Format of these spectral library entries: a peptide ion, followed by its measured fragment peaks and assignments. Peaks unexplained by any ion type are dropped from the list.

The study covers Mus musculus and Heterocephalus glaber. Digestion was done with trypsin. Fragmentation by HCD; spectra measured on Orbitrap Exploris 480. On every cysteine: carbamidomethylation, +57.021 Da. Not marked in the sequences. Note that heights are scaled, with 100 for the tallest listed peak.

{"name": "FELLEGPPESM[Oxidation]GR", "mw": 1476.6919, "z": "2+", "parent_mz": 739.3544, "Mz": [120.0809,199.1810,215.1393,227.1754,243.1343,249.1236,277.1187,300.1563,338.2062,356.2197,390.2032,395.1803,402.2077,413.2374,423.6957,466.2085,628.3033,692.3077,725.3563,782.3811,789.3557,846.3797,911.4214,957.4127,975.4241,1024.5099,1088.5011,1137.5991,1201.5826], "intensity": [19,13,6,12,18,31,100,8,3,6,60,10,6,10,3,7,6,13,37,70,42,66,45,8,40,21,13,10,5], "ann": ["imm. F","int(LL-CO)","int(EL-CO)","int(LL)","int(EL)","a2","b2","int(LEG)","int(ELL-H2O)","int(ELL)","b3","y7^2","y4-CH4SO","int(LLEG)","y8^2","y4","y6-CH4SO","y6","y7-CH4SO","y8-CH4SO","y7","y8","y9-CH4SO","y9-H2O","y9","y10-CH4SO","y10","y11-CH4SO","y11"]}
Estimated confidence: high, 99%

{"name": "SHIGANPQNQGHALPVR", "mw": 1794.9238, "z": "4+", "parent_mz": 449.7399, "Mz": [110.0721,175.1188,225.0988,338.1838,371.2410,406.2235,406.5595,466.2433,484.3237,496.2744,551.7904,555.3540,580.2874,608.8359], "intensity": [50,100,88,72,78,50,56,76,69,57,42,52,55,37], "ann": ["imm. H","y1","b2","b3","y3","y11^3","y11^3+i","b5","y4","y9^2","y10-NH3^2","y5","b6","y11^2"]}
Estimated confidence: high, 99%

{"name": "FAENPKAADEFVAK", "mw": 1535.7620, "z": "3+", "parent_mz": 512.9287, "Mz": [120.0809,129.1023,130.0864,147.1129,159.0768,187.0721,191.1185,201.0869,218.1503,219.1138,226.1553,315.1282,489.7669,538.2923,593.3275,595.3170,612.2998,650.8369,651.3365,659.8376,695.3603,708.3573,779.4009,850.4315,978.5372,1073.4924,1075.5710], "intensity": [100,19,4,8,8,7,16,3,10,8,9,3,5,13,4,6,3,3,4,5,13,5,5,15,4,5,5], "ann": ["imm. F","y1-H2O","y1-NH3","y1","int(AD-CO)","int(AD)","a2","int(AE)","y2","b2","int(PK)","int(AEN)","y9^2","y10^2","y5","y11^2","int(PKAADE)","y12-H2O^2","y12-H2O^2+i","y12^2","y13^2","y6","y7","y8","y9","b10","y10"]}
Estimated confidence: high, 99%

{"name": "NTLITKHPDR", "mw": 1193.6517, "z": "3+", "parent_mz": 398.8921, "Mz": [175.1185,377.2102,387.1990,433.7487,490.2910,524.2568,753.4056], "intensity": [96,47,100,50,47,84,58], "ann": ["y1","y6^2","y3","y7^2","y8^2","y4","y6"]}
Estimated confidence: high, 99%